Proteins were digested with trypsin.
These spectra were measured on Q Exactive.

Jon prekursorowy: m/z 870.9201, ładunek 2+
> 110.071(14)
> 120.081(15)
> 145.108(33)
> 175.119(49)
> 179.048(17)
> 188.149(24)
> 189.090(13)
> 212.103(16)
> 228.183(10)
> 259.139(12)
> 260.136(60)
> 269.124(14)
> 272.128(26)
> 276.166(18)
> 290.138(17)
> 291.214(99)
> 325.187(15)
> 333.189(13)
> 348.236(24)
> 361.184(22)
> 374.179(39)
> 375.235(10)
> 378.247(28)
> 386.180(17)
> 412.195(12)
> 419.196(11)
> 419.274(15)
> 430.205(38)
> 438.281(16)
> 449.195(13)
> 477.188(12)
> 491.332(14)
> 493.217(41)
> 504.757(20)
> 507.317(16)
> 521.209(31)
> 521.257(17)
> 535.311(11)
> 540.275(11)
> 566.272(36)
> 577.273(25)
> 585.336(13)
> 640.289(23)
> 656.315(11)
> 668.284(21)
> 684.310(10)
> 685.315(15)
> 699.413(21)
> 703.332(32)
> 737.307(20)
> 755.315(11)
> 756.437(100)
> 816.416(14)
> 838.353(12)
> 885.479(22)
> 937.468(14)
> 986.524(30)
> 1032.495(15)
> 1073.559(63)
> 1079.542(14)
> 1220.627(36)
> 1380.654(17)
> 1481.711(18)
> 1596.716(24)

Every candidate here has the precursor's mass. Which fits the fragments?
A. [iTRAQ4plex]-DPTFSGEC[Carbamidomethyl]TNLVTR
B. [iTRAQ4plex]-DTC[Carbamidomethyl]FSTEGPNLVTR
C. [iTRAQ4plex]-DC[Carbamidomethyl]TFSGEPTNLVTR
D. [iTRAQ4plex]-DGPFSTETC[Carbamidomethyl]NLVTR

[iTRAQ4plex]-DTC[Carbamidomethyl]FSTEGPNLVTR, candidate B. b and y ions matched in the spectrum: 5 for A, 16 for B, 11 for C and 5 for D.

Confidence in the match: very high
Ions assigned:
175.119: y(1)+
276.166: y(2)+
375.235: y(3)+
699.413: y(6)+
756.437: y(7)+
885.479: y(8)+
986.524: y(9)+
1073.559: y(10)+
1220.627: y(11)+
1380.654: y(12)+
1481.711: y(13)+
260.136: b(1)+
361.184: b(2)+
521.209: b(3)+
668.284: b(4)+
755.315: b(5)+
259.139: y(2)-NH3+
585.336: y(5)-NH3+
737.307: b(5)-H2O+
838.353: b(6)-H2O+
333.189: a(2)+
493.217: a(3)+
640.289: a(4)+
212.103: internal PN
269.124: internal GPN
325.187: internal PNL
120.081: F immonium
145.108: tag ion